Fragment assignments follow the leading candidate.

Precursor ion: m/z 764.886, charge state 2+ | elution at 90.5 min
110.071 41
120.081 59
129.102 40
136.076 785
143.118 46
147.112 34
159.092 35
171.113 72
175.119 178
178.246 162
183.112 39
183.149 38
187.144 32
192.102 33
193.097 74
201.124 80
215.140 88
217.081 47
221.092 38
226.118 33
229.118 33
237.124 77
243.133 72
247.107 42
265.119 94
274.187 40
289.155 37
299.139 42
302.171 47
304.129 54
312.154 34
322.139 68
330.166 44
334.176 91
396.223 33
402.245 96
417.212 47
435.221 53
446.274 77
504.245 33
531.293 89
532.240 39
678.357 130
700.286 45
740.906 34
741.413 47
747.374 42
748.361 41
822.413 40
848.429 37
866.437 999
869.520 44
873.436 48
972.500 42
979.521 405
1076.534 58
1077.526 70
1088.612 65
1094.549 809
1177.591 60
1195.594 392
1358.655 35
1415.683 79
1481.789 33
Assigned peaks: 175.119: y(1), 274.187: y(2), 402.245: y(3), 531.293: y(4), 678.357: y(5), 866.437: y(7), 979.521: y(8), 1094.549: y(9), 1195.594: y(10), 1358.655: y(11), 1415.683: y(12), 171.113: b(2), 334.176: b(3), 435.221: b(4), 747.374: y(6)-H2O, 748.361: y(6)-NH3, 848.429: y(7)-H2O, 1076.534: y(9)-H2O, 1077.526: y(9)-NH3, 1177.591: y(10)-H2O, 417.212: b(4)-H2O, 532.240: b(5)-H2O, 143.118: a(2), 187.144: internal-LT-CO, 193.097: internal-GY-CO, 201.124: internal-DL-CO, 215.140: internal-LT, 217.081: internal-TD, 221.092: internal-GY, 229.118: internal-DL, 237.124: internal-YT-CO, 247.107: internal-YT-H2O, 265.119: internal-YT, 302.171: internal-LTS, 304.129: internal-GYT-H2O, 312.154: internal-TDL-H2O, 322.139: internal-GYT, 330.166: internal-TDL, 504.245: internal-FEQV, 120.081: Imm-F, 136.076: Imm-Y
Proposed peptides:
1) LGYTDLTSFEQVR	secure
Mods: none
Elemental formula: C68H105N17O23
Calculated monoisotopic mass: 1527.7569 Da
Matched intensity: 84%
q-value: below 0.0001
Source protein: Glutamate synthase domain-containing protein (MOOR_11160, A0A1J5JIJ0)
Measured neutral mass: 1527.757 Da

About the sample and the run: Species: Moorella thermoacetica ATCC 39073. The sample: strain: ATCC 39073. Proteins were cut into peptides with trypsin. Instrument: Orbitrap Fusion Lumos (fragmentation by HCD).